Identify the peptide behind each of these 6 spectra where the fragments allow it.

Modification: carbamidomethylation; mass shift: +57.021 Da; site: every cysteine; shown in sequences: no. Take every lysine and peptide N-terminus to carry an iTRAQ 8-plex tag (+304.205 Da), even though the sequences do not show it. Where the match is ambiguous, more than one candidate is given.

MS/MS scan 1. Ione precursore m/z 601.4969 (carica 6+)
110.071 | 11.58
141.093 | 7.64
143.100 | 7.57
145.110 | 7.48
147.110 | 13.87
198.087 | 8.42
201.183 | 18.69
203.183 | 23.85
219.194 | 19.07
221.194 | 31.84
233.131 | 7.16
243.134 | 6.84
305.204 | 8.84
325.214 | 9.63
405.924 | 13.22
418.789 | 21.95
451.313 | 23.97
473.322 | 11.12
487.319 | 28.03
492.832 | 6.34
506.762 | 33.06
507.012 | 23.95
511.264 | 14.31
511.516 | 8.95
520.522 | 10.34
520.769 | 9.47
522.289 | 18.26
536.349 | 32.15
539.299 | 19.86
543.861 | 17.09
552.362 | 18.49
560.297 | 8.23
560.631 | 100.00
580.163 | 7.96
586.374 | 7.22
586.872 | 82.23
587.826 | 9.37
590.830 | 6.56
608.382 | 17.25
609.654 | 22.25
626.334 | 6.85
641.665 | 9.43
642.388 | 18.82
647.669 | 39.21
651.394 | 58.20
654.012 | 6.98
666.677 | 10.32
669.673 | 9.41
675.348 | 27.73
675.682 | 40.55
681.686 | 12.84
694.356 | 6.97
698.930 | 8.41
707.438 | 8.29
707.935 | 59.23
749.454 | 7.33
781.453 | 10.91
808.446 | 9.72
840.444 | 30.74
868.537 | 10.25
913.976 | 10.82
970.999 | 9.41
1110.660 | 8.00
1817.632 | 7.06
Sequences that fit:
1. VKHLESM(ox)DDFNTM(ox)LETSKTK picked at isotope +1 (near certain, 98%)
Labelled peaks:
110.071 | 11.58 <Imm-H>
141.093 | 7.64 <?>
143.100 | 7.57 <?>
145.110 | 7.48 <?>
147.110 | 13.87 <?>
198.087 | 8.42 <?>
201.183 | 18.69 <?>
203.183 | 23.85 <?>
219.194 | 19.07 <?>
221.194 | 31.84 <?>
233.131 | 7.16 <?>
243.134 | 6.84 <internal LE>
305.204 | 8.84 <?>
325.214 | 9.63 <b3+++>
405.924 | 13.22 <b5+++>
418.789 | 21.95 <b2++>
451.313 | 23.97 <y1+>
473.322 | 11.12 <?>
487.319 | 28.03 <b3++>
492.832 | 6.34 <y3++>
506.762 | 33.06 <?>
507.012 | 23.95 <?>
511.264 | 14.31 <?>
511.516 | 8.95 <?>
520.522 | 10.34 <?>
520.769 | 9.47 <?>
522.289 | 18.26 <b8+++>
536.349 | 32.15 <y4++>
539.299 | 19.86 <?>
543.861 | 17.09 <b4++>
552.362 | 18.49 <y2+>
560.297 | 8.23 <?>
560.631 | 100.00 <b9+++>
580.163 | 7.96 <?>
586.374 | 7.22 <?>
586.872 | 82.23 <y5++>
587.826 | 9.37 <?>
590.830 | 6.56 <?>
608.382 | 17.25 <b5++>
609.654 | 22.25 <b10+++>
626.334 | 6.85 <?>
641.665 | 9.43 <?>
642.388 | 18.82 <y6-H2O++>
647.669 | 39.21 <b11+++>
651.394 | 58.20 <y6++>
654.012 | 6.98 <?>
666.677 | 10.32 <?>
669.673 | 9.41 <?>
675.348 | 27.73 <?>
675.682 | 40.55 <?>
681.686 | 12.84 <?>
694.356 | 6.97 <?>
698.930 | 8.41 <y7-H2O++>
707.438 | 8.29 <?>
707.935 | 59.23 <y7++>
749.454 | 7.33 <y8-CH4SO++>
781.453 | 10.91 <y8++>
808.446 | 9.72 <?>
840.444 | 30.74 <b9++>
868.537 | 10.25 <?>
913.976 | 10.82 <b10++>
970.999 | 9.41 <b11++>
1110.660 | 8.00 <?>
1817.632 | 7.06 <?>

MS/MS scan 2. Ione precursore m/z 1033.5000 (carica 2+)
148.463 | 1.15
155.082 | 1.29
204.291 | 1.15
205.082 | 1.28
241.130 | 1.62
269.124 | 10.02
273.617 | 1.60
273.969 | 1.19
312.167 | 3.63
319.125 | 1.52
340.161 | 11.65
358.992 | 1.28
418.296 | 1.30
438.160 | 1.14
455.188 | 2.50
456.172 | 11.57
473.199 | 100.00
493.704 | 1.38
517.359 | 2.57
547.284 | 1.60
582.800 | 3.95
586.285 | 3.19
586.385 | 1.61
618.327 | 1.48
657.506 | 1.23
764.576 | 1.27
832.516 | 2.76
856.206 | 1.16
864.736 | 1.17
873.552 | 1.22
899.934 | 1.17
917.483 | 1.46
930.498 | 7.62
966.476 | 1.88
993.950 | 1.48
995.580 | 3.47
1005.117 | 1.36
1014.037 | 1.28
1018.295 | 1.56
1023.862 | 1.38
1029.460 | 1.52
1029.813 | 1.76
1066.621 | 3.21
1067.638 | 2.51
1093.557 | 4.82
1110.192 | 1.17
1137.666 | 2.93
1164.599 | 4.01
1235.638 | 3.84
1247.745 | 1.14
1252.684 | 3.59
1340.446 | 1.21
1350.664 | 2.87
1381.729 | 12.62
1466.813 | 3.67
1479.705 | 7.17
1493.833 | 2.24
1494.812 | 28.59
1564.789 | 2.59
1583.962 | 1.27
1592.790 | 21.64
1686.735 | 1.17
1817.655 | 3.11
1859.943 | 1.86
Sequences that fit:
1. LVS(ph)FVYAADEIPGNAD picked at isotope +1 (near certain, 99%)
Labelled peaks:
148.463 | 1.15 <?>
155.082 | 1.29 <internal PG>
204.291 | 1.15 <?>
205.082 | 1.28 <y2+>
241.130 | 1.62 <?>
269.124 | 10.02 <internal PGN>
273.617 | 1.60 <?>
273.969 | 1.19 <?>
312.167 | 3.63 <?>
319.125 | 1.52 <y3+>
340.161 | 11.65 <internal PGNA>
358.992 | 1.28 <?>
418.296 | 1.30 <b1+>
438.160 | 1.14 <?>
455.188 | 2.50 <y5-H2O+>
456.172 | 11.57 <y5-NH3+>
473.199 | 100.00 <y5+>
493.704 | 1.38 <?>
517.359 | 2.57 <b2+>
547.284 | 1.60 <?>
582.800 | 3.95 <?>
586.285 | 3.19 <y6+>
586.385 | 1.61 <b3-H3PO4+>
618.327 | 1.48 <?>
657.506 | 1.23 <?>
764.576 | 1.27 <?>
832.516 | 2.76 <b5-H3PO4+>
856.206 | 1.16 <?>
864.736 | 1.17 <?>
873.552 | 1.22 <?>
899.934 | 1.17 <?>
917.483 | 1.46 <?>
930.498 | 7.62 <b5+>
966.476 | 1.88 <?>
993.950 | 1.48 <?>
995.580 | 3.47 <b6-H3PO4+>
1005.117 | 1.36 <?>
1014.037 | 1.28 <?>
1018.295 | 1.56 <?>
1023.862 | 1.38 <?>
1029.460 | 1.52 <?>
1029.813 | 1.76 <?>
1066.621 | 3.21 <b7-H3PO4+>
1067.638 | 2.51 <b7-H3PO4+ M+1>
1093.557 | 4.82 <b6+>
1110.192 | 1.17 <?>
1137.666 | 2.93 <b8-H3PO4+>
1164.599 | 4.01 <b7+>
1235.638 | 3.84 <b8+>
1247.745 | 1.14 <?>
1252.684 | 3.59 <b9-H3PO4+>
1340.446 | 1.21 <?>
1350.664 | 2.87 <b9+>
1381.729 | 12.62 <b10-H3PO4+>
1466.813 | 3.67 <?>
1479.705 | 7.17 <b10+>
1493.833 | 2.24 <?>
1494.812 | 28.59 <b11-H3PO4+>
1564.789 | 2.59 <a11+>
1583.962 | 1.27 <?>
1592.790 | 21.64 <b11+>
1686.735 | 1.17 <?>
1817.655 | 3.11 <?>
1859.943 | 1.86 <?>

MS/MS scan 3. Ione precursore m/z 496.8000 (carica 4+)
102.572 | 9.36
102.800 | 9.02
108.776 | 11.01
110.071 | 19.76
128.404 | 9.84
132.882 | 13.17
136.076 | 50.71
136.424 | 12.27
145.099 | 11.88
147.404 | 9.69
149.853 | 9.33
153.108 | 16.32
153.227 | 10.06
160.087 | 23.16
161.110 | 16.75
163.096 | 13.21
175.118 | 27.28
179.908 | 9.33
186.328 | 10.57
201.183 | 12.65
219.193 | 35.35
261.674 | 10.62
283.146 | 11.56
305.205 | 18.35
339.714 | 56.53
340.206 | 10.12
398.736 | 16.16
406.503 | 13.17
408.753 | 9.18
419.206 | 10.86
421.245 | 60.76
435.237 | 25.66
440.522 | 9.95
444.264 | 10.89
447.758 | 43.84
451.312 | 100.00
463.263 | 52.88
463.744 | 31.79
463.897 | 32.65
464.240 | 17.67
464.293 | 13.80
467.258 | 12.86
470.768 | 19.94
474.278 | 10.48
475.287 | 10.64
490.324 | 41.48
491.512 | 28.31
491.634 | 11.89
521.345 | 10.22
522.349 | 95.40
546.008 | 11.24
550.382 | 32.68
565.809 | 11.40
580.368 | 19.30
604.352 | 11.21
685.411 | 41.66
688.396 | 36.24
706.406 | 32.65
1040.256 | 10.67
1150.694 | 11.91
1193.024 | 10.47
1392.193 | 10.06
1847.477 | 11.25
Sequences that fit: no confident match

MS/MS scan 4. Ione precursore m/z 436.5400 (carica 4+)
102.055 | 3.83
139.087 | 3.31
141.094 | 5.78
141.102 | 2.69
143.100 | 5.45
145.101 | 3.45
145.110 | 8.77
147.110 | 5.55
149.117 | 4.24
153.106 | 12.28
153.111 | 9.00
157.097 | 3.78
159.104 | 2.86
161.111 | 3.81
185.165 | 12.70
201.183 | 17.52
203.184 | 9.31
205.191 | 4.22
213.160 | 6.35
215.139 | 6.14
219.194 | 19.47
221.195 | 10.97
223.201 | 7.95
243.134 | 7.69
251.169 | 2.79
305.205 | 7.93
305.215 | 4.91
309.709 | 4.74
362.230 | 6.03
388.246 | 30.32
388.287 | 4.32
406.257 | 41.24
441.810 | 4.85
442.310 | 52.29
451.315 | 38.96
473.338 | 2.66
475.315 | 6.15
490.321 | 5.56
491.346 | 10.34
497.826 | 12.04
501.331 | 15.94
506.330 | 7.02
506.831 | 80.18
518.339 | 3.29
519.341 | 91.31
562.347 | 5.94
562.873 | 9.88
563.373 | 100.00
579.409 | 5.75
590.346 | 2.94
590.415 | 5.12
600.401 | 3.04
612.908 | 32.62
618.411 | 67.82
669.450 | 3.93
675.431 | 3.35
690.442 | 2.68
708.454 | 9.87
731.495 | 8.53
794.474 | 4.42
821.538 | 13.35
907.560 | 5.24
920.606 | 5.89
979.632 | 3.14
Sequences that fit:
1. TIVIEKK (near certain, 99%)
Labelled peaks:
102.055 | 3.83 <Imm-E>
139.087 | 3.31 <?>
141.094 | 5.78 <?>
141.102 | 2.69 <?>
143.100 | 5.45 <?>
145.101 | 3.45 <?>
145.110 | 8.77 <?>
147.110 | 5.55 <?>
149.117 | 4.24 <?>
153.106 | 12.28 <?>
153.111 | 9.00 <?>
157.097 | 3.78 <?>
159.104 | 2.86 <?>
161.111 | 3.81 <?>
185.165 | 12.70 <internal IV-CO>
201.183 | 17.52 <?>
203.184 | 9.31 <?>
205.191 | 4.22 <?>
213.160 | 6.35 <internal IV>
215.139 | 6.14 <internal IE-CO>
219.194 | 19.47 <?>
221.195 | 10.97 <?>
223.201 | 7.95 <?>
243.134 | 7.69 <internal IE>
251.169 | 2.79 <?>
305.205 | 7.93 <?>
305.215 | 4.91 <tag ion>
309.709 | 4.74 <?>
362.230 | 6.03 <?>
388.246 | 30.32 <?>
388.287 | 4.32 <?>
406.257 | 41.24 <b1+>
441.810 | 4.85 <?>
442.310 | 52.29 <y2++>
451.315 | 38.96 <y1+>
473.338 | 2.66 <?>
475.315 | 6.15 <?>
490.321 | 5.56 <?>
491.346 | 10.34 <a2+>
497.826 | 12.04 <y3-H2O++>
501.331 | 15.94 <b2-H2O+>
506.330 | 7.02 <?>
506.831 | 80.18 <y3++>
518.339 | 3.29 <?>
519.341 | 91.31 <b2+>
562.347 | 5.94 <internal EK>
562.873 | 9.88 <?>
563.373 | 100.00 <y4++>
579.409 | 5.75 <?>
590.346 | 2.94 <?>
590.415 | 5.12 <a3+>
600.401 | 3.04 <b3-H2O+>
612.908 | 32.62 <y5++>
618.411 | 67.82 <b3+>
669.450 | 3.93 <y6++>
675.431 | 3.35 <internal IEK>
690.442 | 2.68 <?>
708.454 | 9.87 <?>
731.495 | 8.53 <b4+>
794.474 | 4.42 <?>
821.538 | 13.35 <?>
907.560 | 5.24 <?>
920.606 | 5.89 <?>
979.632 | 3.14 <?>

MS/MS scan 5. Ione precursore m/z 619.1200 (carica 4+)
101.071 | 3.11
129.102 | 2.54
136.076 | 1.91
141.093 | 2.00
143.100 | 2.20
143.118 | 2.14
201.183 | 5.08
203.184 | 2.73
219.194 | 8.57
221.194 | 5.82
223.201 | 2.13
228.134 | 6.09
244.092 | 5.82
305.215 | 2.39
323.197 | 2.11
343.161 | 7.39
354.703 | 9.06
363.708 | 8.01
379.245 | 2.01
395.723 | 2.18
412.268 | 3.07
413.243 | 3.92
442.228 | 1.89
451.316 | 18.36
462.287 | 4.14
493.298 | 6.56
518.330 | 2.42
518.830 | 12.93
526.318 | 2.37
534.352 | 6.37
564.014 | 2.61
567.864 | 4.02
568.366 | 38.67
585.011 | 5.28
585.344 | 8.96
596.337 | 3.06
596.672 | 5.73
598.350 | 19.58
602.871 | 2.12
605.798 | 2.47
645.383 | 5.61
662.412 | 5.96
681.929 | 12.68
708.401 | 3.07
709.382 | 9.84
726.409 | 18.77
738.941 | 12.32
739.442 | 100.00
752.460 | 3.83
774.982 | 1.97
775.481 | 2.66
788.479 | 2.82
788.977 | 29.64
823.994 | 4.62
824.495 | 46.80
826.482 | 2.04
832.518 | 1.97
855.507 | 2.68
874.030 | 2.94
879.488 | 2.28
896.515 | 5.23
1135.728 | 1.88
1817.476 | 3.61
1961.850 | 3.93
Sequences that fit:
1. KGEIVVQDVAVQM(ox)K picked at isotope +1 (near certain, 99%)
Labelled peaks:
101.071 | 3.11 <Imm-Q>
129.102 | 2.54 <?>
136.076 | 1.91 <?>
141.093 | 2.00 <?>
143.100 | 2.20 <?>
143.118 | 2.14 <?>
201.183 | 5.08 <?>
203.184 | 2.73 <?>
219.194 | 8.57 <?>
221.194 | 5.82 <?>
223.201 | 2.13 <?>
228.134 | 6.09 <internal VQ>
244.092 | 5.82 <internal QD>
305.215 | 2.39 <tag ion>
323.197 | 2.11 <?>
343.161 | 7.39 <internal VQD>
354.703 | 9.06 <?>
363.708 | 8.01 <y3++>
379.245 | 2.01 <?>
395.723 | 2.18 <?>
412.268 | 3.07 <?>
413.243 | 3.92 <y4++>
442.228 | 1.89 <internal VVQD>
451.316 | 18.36 <y1+>
462.287 | 4.14 <b3++>
493.298 | 6.56 <?>
518.330 | 2.42 <?>
518.830 | 12.93 <b4++>
526.318 | 2.37 <?>
534.352 | 6.37 <y2-CH4SO+>
564.014 | 2.61 <?>
567.864 | 4.02 <?>
568.366 | 38.67 <b5++>
585.011 | 5.28 <?>
585.344 | 8.96 <?>
596.337 | 3.06 <?>
596.672 | 5.73 <?>
598.350 | 19.58 <y2+>
602.871 | 2.12 <precursor-CH4SO++++>
605.798 | 2.47 <?>
645.383 | 5.61 <?>
662.412 | 5.96 <y3-CH4SO+>
681.929 | 12.68 <b7++>
708.401 | 3.07 <y3-H2O+>
709.382 | 9.84 <y3-NH3+>
726.409 | 18.77 <y3+>
738.941 | 12.32 <?>
739.442 | 100.00 <b8++>
752.460 | 3.83 <?>
774.982 | 1.97 <?>
775.481 | 2.66 <?>
788.479 | 2.82 <?>
788.977 | 29.64 <b9++>
823.994 | 4.62 <?>
824.495 | 46.80 <b10++>
826.482 | 2.04 <?>
832.518 | 1.97 <y5-CH4SO+>
855.507 | 2.68 <?>
874.030 | 2.94 <b11++>
879.488 | 2.28 <y5-NH3+>
896.515 | 5.23 <y5+>
1135.728 | 1.88 <b5+>
1817.476 | 3.61 <?>
1961.850 | 3.93 <?>

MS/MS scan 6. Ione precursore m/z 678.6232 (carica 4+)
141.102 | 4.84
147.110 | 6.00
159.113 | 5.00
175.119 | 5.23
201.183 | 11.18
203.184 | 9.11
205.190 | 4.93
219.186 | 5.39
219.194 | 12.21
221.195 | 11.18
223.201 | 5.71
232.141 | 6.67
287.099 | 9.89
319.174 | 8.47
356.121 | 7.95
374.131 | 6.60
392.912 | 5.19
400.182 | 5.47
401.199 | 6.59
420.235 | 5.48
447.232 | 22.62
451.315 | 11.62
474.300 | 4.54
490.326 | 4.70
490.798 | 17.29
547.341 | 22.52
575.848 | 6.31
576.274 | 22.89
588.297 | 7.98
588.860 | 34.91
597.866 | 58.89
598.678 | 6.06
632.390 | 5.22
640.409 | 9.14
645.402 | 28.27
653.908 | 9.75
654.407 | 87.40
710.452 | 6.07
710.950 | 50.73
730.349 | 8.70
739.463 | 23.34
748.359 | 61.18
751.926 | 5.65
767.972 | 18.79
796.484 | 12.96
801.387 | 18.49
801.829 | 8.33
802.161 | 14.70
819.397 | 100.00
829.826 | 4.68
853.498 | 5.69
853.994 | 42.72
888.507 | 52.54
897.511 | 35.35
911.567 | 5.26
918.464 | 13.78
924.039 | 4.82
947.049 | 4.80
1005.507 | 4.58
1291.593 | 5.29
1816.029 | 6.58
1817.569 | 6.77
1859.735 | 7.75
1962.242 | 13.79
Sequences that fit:
1. DKGAITIIGGGDSVAATEQSGR (near certain, 99%)
Labelled peaks:
141.102 | 4.84 <?>
147.110 | 6.00 <?>
159.113 | 5.00 <?>
175.119 | 5.23 <y1+>
201.183 | 11.18 <?>
203.184 | 9.11 <?>
205.190 | 4.93 <?>
219.186 | 5.39 <?>
219.194 | 12.21 <?>
221.195 | 11.18 <?>
223.201 | 5.71 <?>
232.141 | 6.67 <y2+>
287.099 | 9.89 <internal GGGD>
319.174 | 8.47 <y3+>
356.121 | 7.95 <?>
374.131 | 6.60 <?>
392.912 | 5.19 <?>
400.182 | 5.47 <?>
401.199 | 6.59 <y8-H2O++>
420.235 | 5.48 <b1+>
447.232 | 22.62 <y4+>
451.315 | 11.62 <?>
474.300 | 4.54 <?>
490.326 | 4.70 <internal KG>
490.798 | 17.29 <b4++>
547.341 | 22.52 <b5++>
575.848 | 6.31 <?>
576.274 | 22.89 <y5+>
588.297 | 7.98 <?>
588.860 | 34.91 <b6-H2O++>
597.866 | 58.89 <b6++>
598.678 | 6.06 <?>
632.390 | 5.22 <?>
640.409 | 9.14 <?>
645.402 | 28.27 <b7-H2O++>
653.908 | 9.75 <?>
654.407 | 87.40 <b7++>
710.452 | 6.07 <?>
710.950 | 50.73 <b8++>
730.349 | 8.70 <y7-H2O+>
739.463 | 23.34 <b9++>
748.359 | 61.18 <y7+>
751.926 | 5.65 <?>
767.972 | 18.79 <b10++>
796.484 | 12.96 <b11++>
801.387 | 18.49 <y8-H2O+>
801.829 | 8.33 <?>
802.161 | 14.70 <?>
819.397 | 100.00 <y8+>
829.826 | 4.68 <?>
853.498 | 5.69 <?>
853.994 | 42.72 <b12++>
888.507 | 52.54 <b13-H2O++>
897.511 | 35.35 <b13++>
911.567 | 5.26 <?>
918.464 | 13.78 <y9+>
924.039 | 4.82 <?>
947.049 | 4.80 <b14++>
1005.507 | 4.58 <y10+>
1291.593 | 5.29 <y14+>
1816.029 | 6.58 <?>
1817.569 | 6.77 <?>
1859.735 | 7.75 <?>
1962.242 | 13.79 <?>

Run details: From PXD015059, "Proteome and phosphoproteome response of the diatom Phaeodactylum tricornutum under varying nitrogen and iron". Taxon: Phaeodactylum tricornutum. The instrument was LTQ Orbitrap Velos.